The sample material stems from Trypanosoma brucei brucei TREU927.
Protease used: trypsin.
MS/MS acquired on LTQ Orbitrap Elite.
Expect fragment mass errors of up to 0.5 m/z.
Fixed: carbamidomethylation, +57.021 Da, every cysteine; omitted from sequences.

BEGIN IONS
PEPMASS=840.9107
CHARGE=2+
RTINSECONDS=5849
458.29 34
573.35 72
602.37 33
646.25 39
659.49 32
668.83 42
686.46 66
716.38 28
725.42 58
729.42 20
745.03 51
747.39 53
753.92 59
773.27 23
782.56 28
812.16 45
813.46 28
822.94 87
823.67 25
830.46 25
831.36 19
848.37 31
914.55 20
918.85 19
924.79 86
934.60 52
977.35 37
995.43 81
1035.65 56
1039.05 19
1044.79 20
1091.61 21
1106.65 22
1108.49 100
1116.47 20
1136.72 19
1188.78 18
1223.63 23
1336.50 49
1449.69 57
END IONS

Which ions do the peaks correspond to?
458.29 = y5 | 573.35 = y6 +D | 686.46 = y7 +L | 934.60 = y9 +TF | 1035.65 = y10 +T | 1106.65 = y11 +A | 646.25 = b6 | 747.39 = b7 +T | 848.37 = b8 +T | 995.43 = b9 +F | 1108.49 = b10 +L | 1223.63 = b11 +D | 1336.50 = b12 +L | 1449.69 = b13 +L | 729.42 = b7-H2O | 830.46 = b8-H2O | 1091.61 = b10-NH3

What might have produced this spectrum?
EAMENATTFLDLLGGV (0.99)